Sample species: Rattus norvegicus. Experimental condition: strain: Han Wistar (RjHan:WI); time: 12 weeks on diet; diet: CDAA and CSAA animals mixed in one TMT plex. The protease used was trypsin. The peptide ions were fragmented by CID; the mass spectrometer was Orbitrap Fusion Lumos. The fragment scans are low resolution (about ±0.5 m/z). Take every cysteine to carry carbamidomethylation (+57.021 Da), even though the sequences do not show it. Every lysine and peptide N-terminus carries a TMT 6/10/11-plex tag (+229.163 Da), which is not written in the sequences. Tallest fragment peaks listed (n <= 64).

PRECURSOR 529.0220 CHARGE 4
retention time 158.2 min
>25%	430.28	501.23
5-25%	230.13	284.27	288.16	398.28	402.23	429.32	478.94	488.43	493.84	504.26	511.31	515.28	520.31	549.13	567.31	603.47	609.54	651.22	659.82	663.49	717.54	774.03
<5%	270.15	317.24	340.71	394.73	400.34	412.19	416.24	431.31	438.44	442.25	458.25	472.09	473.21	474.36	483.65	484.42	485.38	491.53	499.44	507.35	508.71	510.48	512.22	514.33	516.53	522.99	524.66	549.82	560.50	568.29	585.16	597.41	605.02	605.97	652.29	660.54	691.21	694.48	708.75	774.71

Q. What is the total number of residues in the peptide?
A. Number of residues: 16.

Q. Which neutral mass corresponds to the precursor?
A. Using (m/z − 1.00728) × 4, the mass is 2112.059 Da.

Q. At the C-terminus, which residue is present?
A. Arginine (R).

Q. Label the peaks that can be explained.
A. y2 +LR at 288.16; y4 +SE at 504.26; y11^2 at 659.82; y12^2 +D at 717.54; y13^2 +L at 774.03; b1 +S at 317.24; b2 +L at 430.28; b3 +H at 567.31; b5^2 +LD at 398.28; b10^2 at 663.49; b11^3 +H at 488.43; b14^3 +FSE at 609.54; a2 at 402.23; b2 13C at 431.31; b3 13C at 568.29

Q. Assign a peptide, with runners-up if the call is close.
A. SLHLDGNMLDHFSELR (prob. 99%)

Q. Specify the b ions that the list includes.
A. b1, b2, b3, b5, b10, b11 and b14.

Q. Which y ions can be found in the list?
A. y2, y4, y11, y12 and y13.